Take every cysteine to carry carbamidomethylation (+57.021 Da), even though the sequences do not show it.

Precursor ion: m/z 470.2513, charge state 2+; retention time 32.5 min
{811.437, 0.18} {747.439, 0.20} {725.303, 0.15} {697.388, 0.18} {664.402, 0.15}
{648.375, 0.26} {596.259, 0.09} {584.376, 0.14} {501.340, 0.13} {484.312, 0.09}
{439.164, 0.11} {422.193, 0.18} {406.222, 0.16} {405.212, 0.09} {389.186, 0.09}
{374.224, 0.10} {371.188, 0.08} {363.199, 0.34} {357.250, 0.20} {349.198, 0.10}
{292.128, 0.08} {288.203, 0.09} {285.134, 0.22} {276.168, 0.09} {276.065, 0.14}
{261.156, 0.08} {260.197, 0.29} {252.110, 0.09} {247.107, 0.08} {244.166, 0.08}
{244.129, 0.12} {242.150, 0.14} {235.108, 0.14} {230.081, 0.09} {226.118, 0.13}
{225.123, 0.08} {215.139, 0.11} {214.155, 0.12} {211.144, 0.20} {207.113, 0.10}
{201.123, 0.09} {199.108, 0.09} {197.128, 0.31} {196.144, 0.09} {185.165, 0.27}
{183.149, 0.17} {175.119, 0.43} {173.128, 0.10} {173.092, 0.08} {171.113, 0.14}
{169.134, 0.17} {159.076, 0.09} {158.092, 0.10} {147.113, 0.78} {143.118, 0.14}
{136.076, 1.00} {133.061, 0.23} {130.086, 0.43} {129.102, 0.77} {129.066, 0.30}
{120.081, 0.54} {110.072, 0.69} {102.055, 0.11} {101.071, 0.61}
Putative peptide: GAYM[+15.9949]QLLK [0.99]
Modified residues: oxidation on M4
Mass error: -1.6 ppm
Share of listed intensity explained: 43%
Cleavages seen: 5 of 7
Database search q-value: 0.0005
Protein match: Interferon-induced very large GTPase 1 (Gvin1, Q80SU7)
Position in protein: 1523-1530
Species: Mus musculus
Measured neutral mass: 938.488 Da
Fragment assignments: 147.113 [y1], 260.197 [y2], 501.340 [y4], 648.375 [y5], 811.437 [y6], 406.222 [y6^2+], 129.066 [b2], 292.128 [b3], 439.164 [b4], 129.102 [y1-H2O], 130.086 [y1-NH3], 484.312 [y4-NH3], 584.376 [y5-CH4SO], 747.439 [y6-CH4SO], 374.224 [y6-CH4SO^2+], 101.071 [a2], 389.186 [internal M[+15.9949]QL], 136.076 [Y immonium]

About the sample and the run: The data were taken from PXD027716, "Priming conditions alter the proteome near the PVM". This sample is of Mus musculus origin. The sample: strain: T. gondii ME49 expressing GFP and luciferase; material: bone marrow-derived dendritic cells; treatment: Toxoplasma gondii infection; time: 2 h post-infection. Cleavage enzyme: trypsin. The spectra come from Q Exactive HF, and fragmentation was by HCD.